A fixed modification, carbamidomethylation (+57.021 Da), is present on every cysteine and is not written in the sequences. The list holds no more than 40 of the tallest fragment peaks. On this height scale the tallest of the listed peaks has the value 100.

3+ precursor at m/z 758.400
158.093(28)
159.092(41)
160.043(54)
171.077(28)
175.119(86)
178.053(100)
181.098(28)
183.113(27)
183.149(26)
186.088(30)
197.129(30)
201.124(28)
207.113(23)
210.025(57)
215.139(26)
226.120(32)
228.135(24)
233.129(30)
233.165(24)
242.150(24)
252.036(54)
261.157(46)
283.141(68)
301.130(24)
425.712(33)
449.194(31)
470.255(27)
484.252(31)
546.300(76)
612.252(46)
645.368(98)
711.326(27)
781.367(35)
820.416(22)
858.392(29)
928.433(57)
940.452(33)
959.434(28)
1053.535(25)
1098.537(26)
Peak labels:
b9²⁺ 484.252
b8-H2O²⁺ 425.712
First choice: LRESTHSGVVLSVEEVEAGFK (55%) or another sequence or form (45%)

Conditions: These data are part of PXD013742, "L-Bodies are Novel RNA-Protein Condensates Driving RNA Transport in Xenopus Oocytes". Organism: Xenopus laevis. Sample details: material: oocyte lysate, cross-linked, size-exclusion void-volume fractions; time: stage II oocyte. The proteins underwent trypsin digestion. Instrument | Q Exactive.